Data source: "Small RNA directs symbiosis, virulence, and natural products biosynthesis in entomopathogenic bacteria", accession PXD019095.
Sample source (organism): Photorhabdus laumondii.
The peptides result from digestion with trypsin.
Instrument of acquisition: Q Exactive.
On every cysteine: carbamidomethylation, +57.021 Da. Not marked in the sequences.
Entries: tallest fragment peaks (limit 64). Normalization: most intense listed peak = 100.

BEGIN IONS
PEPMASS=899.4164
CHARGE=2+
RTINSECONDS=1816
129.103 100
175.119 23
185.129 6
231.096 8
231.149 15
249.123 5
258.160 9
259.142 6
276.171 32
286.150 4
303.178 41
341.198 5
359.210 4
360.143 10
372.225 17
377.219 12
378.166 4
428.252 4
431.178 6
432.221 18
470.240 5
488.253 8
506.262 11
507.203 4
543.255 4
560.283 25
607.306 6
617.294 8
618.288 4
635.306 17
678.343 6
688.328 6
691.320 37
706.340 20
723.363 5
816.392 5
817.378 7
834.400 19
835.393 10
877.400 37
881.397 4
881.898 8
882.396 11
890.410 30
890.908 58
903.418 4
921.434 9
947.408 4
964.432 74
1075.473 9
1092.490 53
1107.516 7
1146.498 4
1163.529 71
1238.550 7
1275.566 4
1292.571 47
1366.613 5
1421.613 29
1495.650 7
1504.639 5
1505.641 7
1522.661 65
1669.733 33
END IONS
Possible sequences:
  KFTEEAQSWMQEQR, secure, 99%
Elemental formula: C77H116N22O26S; Calculated monoisotopic mass: 1796.8152 Da; Cleavages seen: 13 of 13; Source protein: Chaperone SurA (surA, Q7N8V5); Residues: 405-418; Organism: Photorhabdus laumondii
Interpreted peaks:
  175.12 y1
  303.18 y2
  432.22 y3
  560.28 y4
  691.32 y5
  877.40 y6
  964.43 y7
  1092.49 y8
  1163.53 y9
  1292.57 y10
  1421.61 y11
  1522.66 y12
  1669.73 y13
  276.17 b2
  377.22 b3
  506.26 b4
  635.31 b5
  706.34 b6
  834.40 b7
  921.43 b8
  1107.52 b9
  1238.55 b10
  1366.61 b11
  1495.65 b12
  286.15 y2-NH3
  543.26 y4-NH3
  947.41 y7-NH3
  1075.47 y8-NH3
  1146.50 y9-NH3
  1504.64 y12-H2O
  1505.64 y12-NH3
  258.16 b2-H2O
  259.14 b2-NH3
  359.21 b3-H2O
  488.25 b4-H2O
  617.29 b5-H2O
  688.33 b6-H2O
  816.39 b7-H2O
  817.38 b7-NH3
  903.42 b8-H2O
  607.31 a5
  678.34 a6
  890.41 precursor-H2O^2
  890.91 precursor-NH3^2
  231.10 TE internal
  249.12 FT internal
  360.14 TEE internal
  378.17 FTE internal
  431.18 TEEA internal
  507.20 FTEE internal
  618.29 b5-H2O M+1
  835.39 b7 M+1